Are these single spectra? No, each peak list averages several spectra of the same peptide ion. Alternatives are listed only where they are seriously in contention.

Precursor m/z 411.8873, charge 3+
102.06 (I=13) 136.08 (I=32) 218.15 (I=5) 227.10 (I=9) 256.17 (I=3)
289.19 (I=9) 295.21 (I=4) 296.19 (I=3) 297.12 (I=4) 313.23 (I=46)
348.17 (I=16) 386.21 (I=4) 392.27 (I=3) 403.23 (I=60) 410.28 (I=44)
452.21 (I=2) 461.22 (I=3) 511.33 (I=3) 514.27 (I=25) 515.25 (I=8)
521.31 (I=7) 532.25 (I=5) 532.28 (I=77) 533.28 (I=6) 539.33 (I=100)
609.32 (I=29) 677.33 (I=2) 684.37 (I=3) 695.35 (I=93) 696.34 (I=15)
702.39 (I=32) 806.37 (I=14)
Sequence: KLAPEYENAAK
Probability correct: 99%
PTMs: none
Monoisotopic mass: 1232.6401 Da
Taxon: Zea mays
Labelled peaks:
b(5) 539.33
y(6) 695.35
y(5) 532.28
y(4) 403.23
b(3) 313.23
b(4) 410.28
imm(Y) 136.08
b(6) 702.39
y(5)-H2O 514.27
y(6)^2+ 348.17
y(6) 13C 696.34
y(7)-H2O 806.37
imm(E) 102.06
y(3) 289.19
internal PE 227.10
y(5)-NH3 515.25
b(5)-H2O 521.31
y(5) 13C 533.28
y(2) 218.15
b(3)-H2O 295.21
y(4)-NH3 386.21
b(6)-H2O 684.37
b(4)-H2O 392.27
b(3)-NH3 296.19
a(5) 511.33
y(8)^2+ 461.22
y(6)-H2O 677.33
y(8)-H2O^2+ 452.21

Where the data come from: The sample was taken from Zea mays. Fragmentation mode: CID.